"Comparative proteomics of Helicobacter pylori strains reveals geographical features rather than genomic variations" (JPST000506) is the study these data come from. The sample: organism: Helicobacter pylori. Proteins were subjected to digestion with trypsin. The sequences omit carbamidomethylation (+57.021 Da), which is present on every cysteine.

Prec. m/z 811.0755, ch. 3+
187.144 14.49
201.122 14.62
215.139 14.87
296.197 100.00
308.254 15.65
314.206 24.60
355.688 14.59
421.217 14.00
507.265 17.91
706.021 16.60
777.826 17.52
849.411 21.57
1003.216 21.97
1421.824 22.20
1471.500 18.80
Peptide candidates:
1. VTIVPENRNEVTTEGGLDCSLK (0.60)
Peak assignments:
187.144,internal TI-CO
201.122,b2
215.139,internal TI
296.197,b3-H2O
314.206,b3
507.265,y4
849.411,y8